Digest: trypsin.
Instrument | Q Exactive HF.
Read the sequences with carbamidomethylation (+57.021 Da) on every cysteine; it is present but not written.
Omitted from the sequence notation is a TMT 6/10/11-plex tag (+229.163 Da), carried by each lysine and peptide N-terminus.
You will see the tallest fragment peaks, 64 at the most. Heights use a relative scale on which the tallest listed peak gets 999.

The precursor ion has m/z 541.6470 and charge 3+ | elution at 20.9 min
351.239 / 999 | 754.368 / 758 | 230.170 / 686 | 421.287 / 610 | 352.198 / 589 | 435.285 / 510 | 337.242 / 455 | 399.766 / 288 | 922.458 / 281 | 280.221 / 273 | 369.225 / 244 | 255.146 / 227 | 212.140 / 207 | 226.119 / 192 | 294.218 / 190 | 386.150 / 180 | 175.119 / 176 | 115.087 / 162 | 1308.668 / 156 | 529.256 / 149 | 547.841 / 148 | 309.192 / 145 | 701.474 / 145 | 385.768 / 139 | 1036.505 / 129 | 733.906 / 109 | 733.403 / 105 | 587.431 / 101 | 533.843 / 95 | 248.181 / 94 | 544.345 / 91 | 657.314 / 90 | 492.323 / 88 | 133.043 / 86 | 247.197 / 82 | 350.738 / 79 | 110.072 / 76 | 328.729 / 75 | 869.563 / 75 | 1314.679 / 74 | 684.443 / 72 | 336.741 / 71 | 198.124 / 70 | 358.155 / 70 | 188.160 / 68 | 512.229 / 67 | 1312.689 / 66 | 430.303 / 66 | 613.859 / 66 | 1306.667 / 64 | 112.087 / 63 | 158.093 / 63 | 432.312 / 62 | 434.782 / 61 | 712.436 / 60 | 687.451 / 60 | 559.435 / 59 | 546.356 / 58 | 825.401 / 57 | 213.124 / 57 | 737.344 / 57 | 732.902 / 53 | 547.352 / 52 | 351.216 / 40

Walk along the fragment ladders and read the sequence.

Precursor at m/z 541.6470 and 3+, hence neutral mass 1621.919 Da.

Reading the y ions from the C-terminus, with water plus a proton (19.018) as the start:
y1 175.119: +156.101 = R
y3 369.225: +194.106 = perhaps P + P
y4 529.256: +160.031 = C(+57.02)
y5 657.314: +128.058 = Q
y6 754.368: +97.054 = P
y7 825.401: +71.033 = A
y8 922.458: +97.057 = P
y9 1036.505: +114.047 = N
What remains between the final y ion and the whole peptide (MH+)? 586.42 = K(+229.16) with the terminal +229.16

b ladder as read from the N-terminus, with a proton (1.007) as the base:
b1 587.431: +586.424 = K(+229.16) with the terminal +229.16
b2 701.474: +114.043 = N
b4 869.563: +168.089 = possibly A + P (order not shown)

So far the sequence reads KNPAPQC[gap 194.106]R, with masses in place of the unread parts.

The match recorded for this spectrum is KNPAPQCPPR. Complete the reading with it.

PP weighs 194.106, for the gap of 194.106.
The whole peptide comes to 1621.913 Da, against 1621.919 measured.

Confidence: very high, 99%
Matched peaks:
  351.239 b2^2
  754.368 y6
  230.170 whole tag
  352.198 y3-NH3
  435.285 b4^2
  399.766 b3^2
  922.458 y8
  369.225 y3
  255.146 y2-NH3
  226.119 int(PQ)
  294.218 b1^2
  386.150 int(PQC)
  175.119 y1
  529.256 y4
  547.841 b6^2
  701.474 b2
  1036.505 y9
  587.431 b1
  657.314 y5
  133.043 immonium C(cam)
  869.563 b4
  684.443 b2-NH3
  198.124 int(PQ-CO)
  512.229 y4-NH3
  112.087 immonium R-NH3
  158.093 y1-NH3
  559.435 a1
  825.401 y7
  737.344 y6-NH3
  351.216 y3-H2O